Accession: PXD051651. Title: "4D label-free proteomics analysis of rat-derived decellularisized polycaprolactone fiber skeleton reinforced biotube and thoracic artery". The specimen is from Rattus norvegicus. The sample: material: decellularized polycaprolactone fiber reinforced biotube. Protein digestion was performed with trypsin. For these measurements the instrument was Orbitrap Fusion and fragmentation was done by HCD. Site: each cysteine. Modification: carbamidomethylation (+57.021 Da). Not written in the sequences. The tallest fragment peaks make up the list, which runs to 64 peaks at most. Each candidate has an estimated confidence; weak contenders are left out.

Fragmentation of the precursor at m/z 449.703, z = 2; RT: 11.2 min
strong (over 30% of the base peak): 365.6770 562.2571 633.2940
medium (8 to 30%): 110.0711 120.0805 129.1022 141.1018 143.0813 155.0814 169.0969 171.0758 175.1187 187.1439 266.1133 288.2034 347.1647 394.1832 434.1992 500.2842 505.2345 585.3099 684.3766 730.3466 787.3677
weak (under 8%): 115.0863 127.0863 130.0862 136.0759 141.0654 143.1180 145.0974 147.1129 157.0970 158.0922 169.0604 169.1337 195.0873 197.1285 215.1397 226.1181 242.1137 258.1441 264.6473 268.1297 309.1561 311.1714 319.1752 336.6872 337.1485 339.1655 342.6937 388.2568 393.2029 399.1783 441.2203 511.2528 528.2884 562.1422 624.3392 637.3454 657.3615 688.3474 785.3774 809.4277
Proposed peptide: [Gln->pyro-Glu]-QGPAGASGDR (prob. 0.75); none of these (prob. 0.25)
Measured neutral mass: 897.391 Da
Annotated peaks: internal GP-CO (127.0863); a2 (141.0654); internal PA-CO (141.1018); internal GP (155.0814); y1-NH3 (158.0922); b2 (169.0604); internal PA (169.0969); y1 (175.1187); internal GPA (226.1181); b3 (266.1133); a4 (309.1561); b4 (337.1485); y3 (347.1647); y8^2 (365.6770); y9^2 (394.1832); y4 (434.1992); y5 (505.2345); y6 (562.2571); y7 (633.2940); y8 (730.3466); y9 (787.3677)